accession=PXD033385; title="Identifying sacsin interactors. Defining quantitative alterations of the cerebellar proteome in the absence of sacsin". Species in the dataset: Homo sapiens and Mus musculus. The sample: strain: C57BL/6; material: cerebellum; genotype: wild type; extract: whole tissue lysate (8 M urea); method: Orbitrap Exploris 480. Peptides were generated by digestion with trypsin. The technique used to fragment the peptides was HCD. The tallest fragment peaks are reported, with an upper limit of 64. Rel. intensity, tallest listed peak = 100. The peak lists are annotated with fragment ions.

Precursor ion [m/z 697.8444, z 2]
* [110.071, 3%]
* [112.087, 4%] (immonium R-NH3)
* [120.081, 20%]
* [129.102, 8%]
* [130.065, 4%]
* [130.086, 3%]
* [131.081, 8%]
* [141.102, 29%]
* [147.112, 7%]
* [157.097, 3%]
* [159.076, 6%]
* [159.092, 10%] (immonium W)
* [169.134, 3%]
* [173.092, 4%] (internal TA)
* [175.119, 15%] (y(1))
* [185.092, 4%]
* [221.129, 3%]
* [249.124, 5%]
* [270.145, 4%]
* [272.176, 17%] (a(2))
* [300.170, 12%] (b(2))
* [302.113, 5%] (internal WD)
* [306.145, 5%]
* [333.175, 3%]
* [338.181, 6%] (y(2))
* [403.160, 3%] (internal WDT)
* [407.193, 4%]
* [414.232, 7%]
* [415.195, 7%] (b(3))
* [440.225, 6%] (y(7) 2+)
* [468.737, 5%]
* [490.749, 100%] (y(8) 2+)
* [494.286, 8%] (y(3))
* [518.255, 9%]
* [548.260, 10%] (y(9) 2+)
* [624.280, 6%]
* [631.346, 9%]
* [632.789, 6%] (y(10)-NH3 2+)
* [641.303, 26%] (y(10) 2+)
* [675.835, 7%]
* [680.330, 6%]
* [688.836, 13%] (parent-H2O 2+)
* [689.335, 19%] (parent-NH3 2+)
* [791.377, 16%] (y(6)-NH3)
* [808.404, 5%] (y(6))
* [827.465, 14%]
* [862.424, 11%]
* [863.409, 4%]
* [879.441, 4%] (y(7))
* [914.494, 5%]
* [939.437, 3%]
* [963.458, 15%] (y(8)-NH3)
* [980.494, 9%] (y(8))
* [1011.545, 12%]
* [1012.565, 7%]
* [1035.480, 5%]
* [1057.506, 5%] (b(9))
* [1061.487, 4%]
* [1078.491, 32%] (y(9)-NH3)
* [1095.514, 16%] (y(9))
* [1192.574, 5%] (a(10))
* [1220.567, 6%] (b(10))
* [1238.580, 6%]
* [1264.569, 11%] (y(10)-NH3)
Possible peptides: {"IWDTAGQERYR": 0.70, "LWDTAGQERYR": 0.30}
Neutral mass: 1393.674 Da